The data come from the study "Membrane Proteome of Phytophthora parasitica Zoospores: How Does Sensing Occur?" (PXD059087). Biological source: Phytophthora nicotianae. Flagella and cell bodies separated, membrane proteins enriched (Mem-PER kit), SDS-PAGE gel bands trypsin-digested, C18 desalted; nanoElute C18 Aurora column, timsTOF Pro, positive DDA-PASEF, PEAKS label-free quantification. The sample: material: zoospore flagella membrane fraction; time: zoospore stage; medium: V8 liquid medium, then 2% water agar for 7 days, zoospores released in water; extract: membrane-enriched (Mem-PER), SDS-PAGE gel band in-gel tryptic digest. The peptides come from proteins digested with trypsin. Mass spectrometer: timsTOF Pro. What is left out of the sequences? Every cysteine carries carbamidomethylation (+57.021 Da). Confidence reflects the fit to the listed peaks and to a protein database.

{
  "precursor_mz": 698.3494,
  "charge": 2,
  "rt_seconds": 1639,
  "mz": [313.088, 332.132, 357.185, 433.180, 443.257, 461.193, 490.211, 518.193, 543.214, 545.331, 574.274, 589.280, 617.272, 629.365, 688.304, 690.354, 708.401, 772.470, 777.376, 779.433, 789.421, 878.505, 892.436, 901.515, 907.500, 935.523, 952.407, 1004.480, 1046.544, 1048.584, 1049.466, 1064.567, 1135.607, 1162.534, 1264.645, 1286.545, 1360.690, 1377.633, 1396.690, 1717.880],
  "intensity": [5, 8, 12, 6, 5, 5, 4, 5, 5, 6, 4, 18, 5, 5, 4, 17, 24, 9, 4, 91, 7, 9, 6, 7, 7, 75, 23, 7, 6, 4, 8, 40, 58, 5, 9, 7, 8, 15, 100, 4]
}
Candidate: MEAEGVAYDAVLK (0.99)
Modifications: none | Molecular formula: C61H98N14O21S | Intensity explained: 53% | Bonds covered: 8 of 12 | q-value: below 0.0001 | Precursor neutral mass: 1394.684 Da | Order not fixed by the main ion series: D9-K13
Fragment assignments: 332.132 [b(3)] | 518.193 [b(5)] | 545.331 [y(5)] | 617.272 [b(6)] | 688.304 [b(7)] | 708.401 [y(6)] | 779.433 [y(7)] | 878.505 [y(8)] | 935.523 [y(9)] | 1046.544 [y(10)-18] | 1064.567 [y(10)] | 1135.607 [y(11)] | 1264.645 [y(12)]